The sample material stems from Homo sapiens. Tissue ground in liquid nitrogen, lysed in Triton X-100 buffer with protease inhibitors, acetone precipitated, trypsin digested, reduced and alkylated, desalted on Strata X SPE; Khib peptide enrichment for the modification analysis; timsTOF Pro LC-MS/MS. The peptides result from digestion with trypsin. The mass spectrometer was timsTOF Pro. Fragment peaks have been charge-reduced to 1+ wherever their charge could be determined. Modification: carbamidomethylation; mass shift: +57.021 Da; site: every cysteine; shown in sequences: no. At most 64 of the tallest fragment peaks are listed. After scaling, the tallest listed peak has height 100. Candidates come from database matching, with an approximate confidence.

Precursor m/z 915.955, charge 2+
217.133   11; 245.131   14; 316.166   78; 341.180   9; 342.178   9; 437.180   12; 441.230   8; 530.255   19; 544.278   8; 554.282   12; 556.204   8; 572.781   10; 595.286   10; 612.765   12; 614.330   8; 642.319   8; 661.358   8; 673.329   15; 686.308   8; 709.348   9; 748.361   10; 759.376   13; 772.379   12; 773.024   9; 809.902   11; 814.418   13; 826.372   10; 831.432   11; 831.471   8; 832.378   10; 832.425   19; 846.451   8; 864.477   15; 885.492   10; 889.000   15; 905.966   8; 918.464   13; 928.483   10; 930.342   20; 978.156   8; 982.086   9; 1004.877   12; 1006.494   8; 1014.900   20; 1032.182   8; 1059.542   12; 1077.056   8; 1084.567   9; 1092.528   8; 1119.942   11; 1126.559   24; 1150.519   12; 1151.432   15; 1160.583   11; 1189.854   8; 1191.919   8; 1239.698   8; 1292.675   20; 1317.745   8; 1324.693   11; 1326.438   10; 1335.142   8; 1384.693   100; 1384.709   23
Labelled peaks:
530.255  y4
831.432  y7
1059.542  y9
1384.693  y12
245.131  b2
316.166  b3
772.379  b7
217.133  a2
554.282  PIDLD internal
Putative peptide: MLAMPIDLDTLSPEER
Probability: 0.90
PTMs: none; Chemical formula: C78H131N19O27S2; Matched intensity: 30%; Bond coverage: 6 of 15; Taxon: Homo sapiens; Observed mass: 1829.895 Da; Order not fixed by the main ion series: M1-L2, P5-D7, L8-D9, T10-S12, P13-R16